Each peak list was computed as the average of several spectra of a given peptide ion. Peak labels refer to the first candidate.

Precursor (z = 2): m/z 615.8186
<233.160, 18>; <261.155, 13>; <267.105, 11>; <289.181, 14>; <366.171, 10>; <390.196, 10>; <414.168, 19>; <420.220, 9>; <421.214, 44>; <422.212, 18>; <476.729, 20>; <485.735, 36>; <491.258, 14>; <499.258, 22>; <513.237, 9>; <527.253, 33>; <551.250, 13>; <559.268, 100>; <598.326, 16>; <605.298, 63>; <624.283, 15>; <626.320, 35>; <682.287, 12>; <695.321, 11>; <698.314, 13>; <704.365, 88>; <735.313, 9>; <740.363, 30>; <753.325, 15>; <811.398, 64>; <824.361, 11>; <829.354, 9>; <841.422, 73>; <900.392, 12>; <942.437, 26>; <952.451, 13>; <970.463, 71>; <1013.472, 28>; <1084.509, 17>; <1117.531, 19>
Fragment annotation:
289.18	y3 +AAK
420.22	y4 +M
491.26	y5 +A
605.30	y6 +N
704.37	y7 +V
841.42	y8 +H
421.21	y8^2+
970.46	y9 +E
485.74	y9^2+
1117.53	y10 +F
559.27	y10^2+
261.16	b2 +IF
390.20	b3 +E
527.25	b4 +H
626.32	b5 +V
740.36	b6 +N
811.40	b7 +A
942.44	b8 +M
1013.47	b9 +A
1084.51	b10 +A
952.45	y9-H2O
476.73	y9-H2O^2+
233.16	a2
499.26	a4
598.33	a5
267.11	int EH
366.17	int EHV
414.17	int FEH
422.21	int HVNA
513.24	int FEHV
Sequence: IFEHVNAMAAK
Confidence: secure
Could also be: -
Elemental formula: C55H87N15O15S
Intensity explained: 89%
Backbone bonds with an ion: 10 of 10

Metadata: The sample was sourced from Zea mays. The method of fragmentation was CID.